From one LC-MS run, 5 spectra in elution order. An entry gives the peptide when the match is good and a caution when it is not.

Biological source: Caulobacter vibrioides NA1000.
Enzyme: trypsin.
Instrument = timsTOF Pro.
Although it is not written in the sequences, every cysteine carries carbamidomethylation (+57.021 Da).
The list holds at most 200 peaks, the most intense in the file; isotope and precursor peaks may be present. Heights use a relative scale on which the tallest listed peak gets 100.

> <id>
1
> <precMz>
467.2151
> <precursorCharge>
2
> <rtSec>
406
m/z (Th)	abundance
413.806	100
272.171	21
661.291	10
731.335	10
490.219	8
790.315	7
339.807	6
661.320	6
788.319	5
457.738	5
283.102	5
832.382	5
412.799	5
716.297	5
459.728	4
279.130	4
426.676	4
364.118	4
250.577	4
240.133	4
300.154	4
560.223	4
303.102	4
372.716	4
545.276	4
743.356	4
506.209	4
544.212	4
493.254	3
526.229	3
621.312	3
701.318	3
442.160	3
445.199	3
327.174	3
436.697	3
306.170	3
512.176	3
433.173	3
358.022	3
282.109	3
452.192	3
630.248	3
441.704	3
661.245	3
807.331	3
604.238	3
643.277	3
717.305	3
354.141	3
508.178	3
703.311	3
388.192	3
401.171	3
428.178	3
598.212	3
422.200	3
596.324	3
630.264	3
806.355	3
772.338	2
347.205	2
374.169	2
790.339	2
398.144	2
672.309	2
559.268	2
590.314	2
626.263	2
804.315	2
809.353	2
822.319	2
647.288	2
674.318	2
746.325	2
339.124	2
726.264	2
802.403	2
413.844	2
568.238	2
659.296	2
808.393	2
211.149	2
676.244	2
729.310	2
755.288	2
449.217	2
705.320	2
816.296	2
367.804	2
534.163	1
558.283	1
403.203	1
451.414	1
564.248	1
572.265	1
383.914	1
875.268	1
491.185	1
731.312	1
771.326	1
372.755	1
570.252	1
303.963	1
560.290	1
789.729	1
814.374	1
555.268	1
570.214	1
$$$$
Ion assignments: 272.171 = y2 +PR; 674.318 = y6; 731.335 = y7 +G; 832.382 = y8 +T; 814.374 = y8-H2O; 428.178 = b5-H2O
Rank 1: TTGDATDPR
Probability correct: 55%
Could also be: n/a

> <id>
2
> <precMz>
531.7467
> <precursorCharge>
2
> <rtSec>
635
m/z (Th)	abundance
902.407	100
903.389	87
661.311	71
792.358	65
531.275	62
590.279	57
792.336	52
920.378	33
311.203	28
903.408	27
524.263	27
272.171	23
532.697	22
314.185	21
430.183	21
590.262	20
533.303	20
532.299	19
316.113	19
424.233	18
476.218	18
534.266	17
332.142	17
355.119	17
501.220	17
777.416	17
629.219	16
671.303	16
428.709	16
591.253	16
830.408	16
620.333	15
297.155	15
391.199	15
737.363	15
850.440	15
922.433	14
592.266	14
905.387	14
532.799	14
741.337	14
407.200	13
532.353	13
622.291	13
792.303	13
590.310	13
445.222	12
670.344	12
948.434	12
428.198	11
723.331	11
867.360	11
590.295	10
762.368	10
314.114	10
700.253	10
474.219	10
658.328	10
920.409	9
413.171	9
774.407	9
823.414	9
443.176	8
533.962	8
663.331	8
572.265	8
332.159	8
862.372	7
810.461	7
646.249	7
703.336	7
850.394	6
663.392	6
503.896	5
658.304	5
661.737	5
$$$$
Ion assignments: none made
Rank 1: no confident match

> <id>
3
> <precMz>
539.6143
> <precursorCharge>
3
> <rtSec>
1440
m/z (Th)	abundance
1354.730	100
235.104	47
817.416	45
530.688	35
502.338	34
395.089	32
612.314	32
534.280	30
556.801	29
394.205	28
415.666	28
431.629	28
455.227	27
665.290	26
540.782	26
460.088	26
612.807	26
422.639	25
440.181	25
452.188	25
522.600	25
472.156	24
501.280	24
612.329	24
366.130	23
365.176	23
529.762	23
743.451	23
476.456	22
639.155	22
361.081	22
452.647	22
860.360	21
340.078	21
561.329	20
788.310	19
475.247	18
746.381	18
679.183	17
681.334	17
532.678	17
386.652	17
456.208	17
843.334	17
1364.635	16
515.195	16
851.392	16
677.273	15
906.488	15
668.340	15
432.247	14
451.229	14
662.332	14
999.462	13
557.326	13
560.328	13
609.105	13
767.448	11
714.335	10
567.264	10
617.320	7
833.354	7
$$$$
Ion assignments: 502.338 = y4; 767.448 = y6 +QH; 556.801 = y9(2+) +HAH; 1354.730 = y11 +LE; 612.329 = y10-H2O(2+); 612.807 = y10-NH3(2+); 235.104 = a2
Rank 1: DFLEHAHQHTLIR
Probability correct: 45%
Could also be: n/a

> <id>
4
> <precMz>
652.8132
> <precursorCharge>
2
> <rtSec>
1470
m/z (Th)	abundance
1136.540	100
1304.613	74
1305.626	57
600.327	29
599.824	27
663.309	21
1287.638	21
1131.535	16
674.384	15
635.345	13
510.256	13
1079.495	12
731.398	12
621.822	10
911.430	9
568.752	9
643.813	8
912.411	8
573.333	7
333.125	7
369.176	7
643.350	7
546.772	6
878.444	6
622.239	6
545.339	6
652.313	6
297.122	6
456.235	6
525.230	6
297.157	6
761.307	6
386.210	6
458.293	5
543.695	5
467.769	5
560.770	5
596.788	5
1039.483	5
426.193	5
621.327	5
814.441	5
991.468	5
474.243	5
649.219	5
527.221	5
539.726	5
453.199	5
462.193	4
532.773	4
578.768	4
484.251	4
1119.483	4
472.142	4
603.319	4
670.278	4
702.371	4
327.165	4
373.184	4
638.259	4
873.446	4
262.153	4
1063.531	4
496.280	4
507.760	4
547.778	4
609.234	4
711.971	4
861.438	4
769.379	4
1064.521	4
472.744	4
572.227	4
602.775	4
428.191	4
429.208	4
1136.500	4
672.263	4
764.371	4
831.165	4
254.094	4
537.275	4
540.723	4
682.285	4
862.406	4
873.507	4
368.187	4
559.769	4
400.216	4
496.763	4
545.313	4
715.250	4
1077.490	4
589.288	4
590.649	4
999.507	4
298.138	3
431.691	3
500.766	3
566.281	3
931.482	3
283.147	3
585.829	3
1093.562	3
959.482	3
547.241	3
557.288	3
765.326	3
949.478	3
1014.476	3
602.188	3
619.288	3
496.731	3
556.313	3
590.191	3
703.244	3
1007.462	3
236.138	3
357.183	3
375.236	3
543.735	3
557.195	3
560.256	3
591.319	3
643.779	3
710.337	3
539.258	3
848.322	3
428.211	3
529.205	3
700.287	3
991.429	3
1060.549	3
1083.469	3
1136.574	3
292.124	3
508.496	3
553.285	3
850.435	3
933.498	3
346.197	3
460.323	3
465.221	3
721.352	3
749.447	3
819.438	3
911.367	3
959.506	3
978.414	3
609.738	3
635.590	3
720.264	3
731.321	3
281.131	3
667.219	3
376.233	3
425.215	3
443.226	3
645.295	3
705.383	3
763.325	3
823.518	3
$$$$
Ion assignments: none made
Rank 1: none found
Seems to contain ions of: LENAM(+15.99)GEAVISR (2+), giving 262.153 = y2; 375.236 = y3; 428.211 = b4; 545.339 = y5; 674.384 = y6; 878.444 = y8; 949.478 = y9; 1131.535 = b11

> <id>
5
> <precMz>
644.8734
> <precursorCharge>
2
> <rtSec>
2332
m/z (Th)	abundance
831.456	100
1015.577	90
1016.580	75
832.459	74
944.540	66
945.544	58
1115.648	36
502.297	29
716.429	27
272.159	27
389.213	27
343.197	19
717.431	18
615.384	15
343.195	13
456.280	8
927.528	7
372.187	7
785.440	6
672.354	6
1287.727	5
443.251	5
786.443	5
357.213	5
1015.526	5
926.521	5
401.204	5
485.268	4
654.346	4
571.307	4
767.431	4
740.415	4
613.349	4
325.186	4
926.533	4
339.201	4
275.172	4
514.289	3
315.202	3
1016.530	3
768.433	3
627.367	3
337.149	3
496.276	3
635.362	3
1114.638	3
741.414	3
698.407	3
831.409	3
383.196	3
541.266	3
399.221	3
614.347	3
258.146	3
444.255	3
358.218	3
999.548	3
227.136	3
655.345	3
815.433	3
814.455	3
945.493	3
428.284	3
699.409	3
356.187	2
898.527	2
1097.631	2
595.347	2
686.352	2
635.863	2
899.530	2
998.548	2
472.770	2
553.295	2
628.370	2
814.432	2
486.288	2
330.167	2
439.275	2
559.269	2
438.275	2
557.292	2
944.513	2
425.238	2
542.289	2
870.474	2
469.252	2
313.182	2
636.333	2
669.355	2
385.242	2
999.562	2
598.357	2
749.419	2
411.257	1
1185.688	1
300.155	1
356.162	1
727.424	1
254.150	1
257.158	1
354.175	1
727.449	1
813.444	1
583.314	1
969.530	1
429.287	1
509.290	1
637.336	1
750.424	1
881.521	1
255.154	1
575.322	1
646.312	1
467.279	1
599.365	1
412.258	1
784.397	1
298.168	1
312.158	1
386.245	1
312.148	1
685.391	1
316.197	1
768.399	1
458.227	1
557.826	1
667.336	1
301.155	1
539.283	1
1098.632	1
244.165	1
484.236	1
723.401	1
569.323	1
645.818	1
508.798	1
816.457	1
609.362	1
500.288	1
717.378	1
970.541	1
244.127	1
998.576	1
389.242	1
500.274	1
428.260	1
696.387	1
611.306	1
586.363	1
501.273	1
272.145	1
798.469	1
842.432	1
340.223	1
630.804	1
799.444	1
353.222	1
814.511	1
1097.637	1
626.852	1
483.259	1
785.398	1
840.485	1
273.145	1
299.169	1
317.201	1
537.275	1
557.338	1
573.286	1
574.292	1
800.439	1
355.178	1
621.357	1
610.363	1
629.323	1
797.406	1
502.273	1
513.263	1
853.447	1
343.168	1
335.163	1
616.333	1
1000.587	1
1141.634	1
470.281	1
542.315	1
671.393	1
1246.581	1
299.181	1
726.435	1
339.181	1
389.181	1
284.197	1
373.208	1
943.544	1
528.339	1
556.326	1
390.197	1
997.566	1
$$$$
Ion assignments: none made
Rank 1: no reliable match